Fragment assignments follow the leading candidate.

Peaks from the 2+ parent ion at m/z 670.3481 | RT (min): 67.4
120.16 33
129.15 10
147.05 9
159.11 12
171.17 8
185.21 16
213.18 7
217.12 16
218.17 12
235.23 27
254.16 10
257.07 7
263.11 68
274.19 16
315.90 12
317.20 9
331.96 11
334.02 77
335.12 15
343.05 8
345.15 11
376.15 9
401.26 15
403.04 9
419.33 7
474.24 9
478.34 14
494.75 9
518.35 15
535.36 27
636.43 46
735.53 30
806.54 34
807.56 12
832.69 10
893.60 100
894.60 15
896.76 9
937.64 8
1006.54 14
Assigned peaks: 129.15 y1-H2O, 147.05 y1, 235.23 a2, 263.11 b2, 334.02 b3, 419.33 a4, 478.34 y4, 518.35 y5-NH3, 535.36 y5, 636.43 y6, 735.53 y7, 806.54 y8, 807.56 y8 isotope, 893.60 y9, 894.60 y9 isotope, 1006.54 y10
Peptide call: FDALSAVTGPYAK
Match probability: 0.99
Modified residues: none; Chemical formula: C62H94N14O19; Precursor error: -0.2 ppm; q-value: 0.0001; Neutral mass: 1338.682 Da; Residues whose order the peaks leave open: F1-D2, P10-A12

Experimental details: The biological source of the sample is Methylorubrum extorquens PA1. Conditions of this sample: strain: PA1; material: bacterial cells. Digestion of the proteins employed trypsin. Fragment spectra were generated by HCD and measured on Orbitrap Fusion. Expect fragment mass errors of up to 0.5 m/z.